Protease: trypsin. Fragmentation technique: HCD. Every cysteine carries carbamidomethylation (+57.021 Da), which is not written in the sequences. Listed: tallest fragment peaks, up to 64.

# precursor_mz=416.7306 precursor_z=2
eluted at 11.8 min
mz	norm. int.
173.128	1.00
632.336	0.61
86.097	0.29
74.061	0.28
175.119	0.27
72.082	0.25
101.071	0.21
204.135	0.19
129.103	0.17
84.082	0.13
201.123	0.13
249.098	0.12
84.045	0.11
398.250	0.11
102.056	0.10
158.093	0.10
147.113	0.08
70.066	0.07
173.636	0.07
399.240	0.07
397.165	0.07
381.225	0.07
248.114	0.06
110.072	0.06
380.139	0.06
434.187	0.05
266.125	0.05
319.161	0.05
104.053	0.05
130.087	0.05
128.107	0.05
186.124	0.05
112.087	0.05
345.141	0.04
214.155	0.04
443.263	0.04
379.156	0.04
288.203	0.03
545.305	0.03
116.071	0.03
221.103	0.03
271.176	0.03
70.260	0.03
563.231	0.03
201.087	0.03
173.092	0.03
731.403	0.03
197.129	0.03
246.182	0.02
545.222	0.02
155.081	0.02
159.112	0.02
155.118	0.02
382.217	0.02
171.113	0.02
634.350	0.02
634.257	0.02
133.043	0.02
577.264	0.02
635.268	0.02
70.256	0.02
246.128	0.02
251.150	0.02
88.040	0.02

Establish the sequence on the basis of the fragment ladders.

Neutral mass 831.447 Da (precursor m/z 416.7306, 2+).

y fragments, read from the C-terminus, starting with one water and one proton (19.018):
y1 175.119: +156.101 = R
y2 288.203: +113.084 = L/I
y4 545.305: +257.102 = a gap that may be A + W, or C(+57.02) + P, or E + Q (this step gives no order)
y5 632.336: +87.031 = S
y6 731.403: +99.067 = V
Gap between the last y ion and the whole peptide (MH+): 101.05 = T

Putting the steps together: TVS<257.102>LR. This is not a full sequence. Leu and Ile weigh the same, so both are written L.

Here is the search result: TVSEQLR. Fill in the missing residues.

257.102 = EQ (calculated 257.101)
Its calculated mass is 831.445 Da, and the precursor gives 831.447.

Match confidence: secure
Fragment matches:
a2 173.13
y5 632.34
immonium L/I 86.10
a1 74.06
y1 175.12
immonium V 72.08
immonium Q 101.07
b2 201.12
immonium E-H2O 84.05
y3-H2O 398.25
immonium E 102.06
y1-NH3 158.09
y3-NH3 399.24
immonium R-NH3 112.09
internal-SEQ 345.14
y2 288.20
y4 545.31
y2-NH3 271.18
y6 731.40
Looks chimeric with: QHMLTAEDDGK, charge 3, m/z 415.52; its peaks: y1 147.11, y2 204.14, b2 266.13, y3 319.16, b3 397.17, y4 434.19, y5 563.23